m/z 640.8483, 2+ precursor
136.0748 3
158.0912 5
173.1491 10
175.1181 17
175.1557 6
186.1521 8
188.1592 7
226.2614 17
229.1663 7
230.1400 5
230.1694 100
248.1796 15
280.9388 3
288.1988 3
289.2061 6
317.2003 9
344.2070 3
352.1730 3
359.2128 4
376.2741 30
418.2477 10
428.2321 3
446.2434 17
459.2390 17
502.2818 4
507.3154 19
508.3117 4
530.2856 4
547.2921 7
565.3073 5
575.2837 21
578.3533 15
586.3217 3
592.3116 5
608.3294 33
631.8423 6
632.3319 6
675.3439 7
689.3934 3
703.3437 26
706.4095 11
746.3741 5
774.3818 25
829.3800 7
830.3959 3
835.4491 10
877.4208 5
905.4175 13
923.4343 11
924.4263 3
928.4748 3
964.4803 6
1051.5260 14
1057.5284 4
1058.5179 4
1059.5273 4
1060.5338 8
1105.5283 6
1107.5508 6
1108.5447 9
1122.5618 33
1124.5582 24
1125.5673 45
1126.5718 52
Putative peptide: (tmt)-SEEQAMK(tmt)
ID confidence: 99%
Calculated mass: 1279.6848 Da | Precursor error: -2.1 ppm | Intensity explained: 45% | Order taken from the database: none
What each peak is:
136.0748 3 ?
158.0912 5 ?
173.1491 10 ?
175.1181 17 ?
175.1557 6 ?
186.1521 8 ?
188.1592 7 ?
226.2614 17 ?
229.1663 7 ?
230.1400 5 ?
230.1694 100 intact tag
248.1796 15 ?
280.9388 3 ?
288.1988 3 ?
289.2061 6 a1
317.2003 9 b1
344.2070 3 ?
352.1730 3 ?
359.2128 4 ?
376.2741 30 y1
418.2477 10 a2
428.2321 3 b2-H2O
446.2434 17 b2
459.2390 17 ?
502.2818 4 ?
507.3154 19 y2
508.3117 4 ?
530.2856 4 ?
547.2921 7 a3
565.3073 5 ?
575.2837 21 b3
578.3533 15 y3
586.3217 3 ?
592.3116 5 ?
608.3294 33 ?
631.8423 6 parent-H2O 2+
632.3319 6 parent-NH3 2+
675.3439 7 a4
689.3934 3 y4-NH3
703.3437 26 b4
706.4095 11 y4
746.3741 5 ?
774.3818 25 b5
829.3800 7 ?
830.3959 3 ?
835.4491 10 y5
877.4208 5 a6
905.4175 13 b6
923.4343 11 ?
924.4263 3 ?
928.4748 3 ?
964.4803 6 y6
1051.5260 14 ?
1057.5284 4 ?
1058.5179 4 ?
1059.5273 4 ?
1060.5338 8 ?
1105.5283 6 ?
1107.5508 6 ?
1108.5447 9 ?
1122.5618 33 ?
1124.5582 24 ?
1125.5673 45 ?
1126.5718 52 ?

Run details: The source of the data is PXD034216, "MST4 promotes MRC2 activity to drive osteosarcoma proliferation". Organism of origin: Homo sapiens. Sample details: strain: SaOS-2; material: osteosarcoma cells; tmt mix: MST4 overexpression and empty vector control, three replicates each. Proteins were proteolysed with trypsin. Tandem mass spectra were obtained on Orbitrap Fusion by means of HCD fragmentation.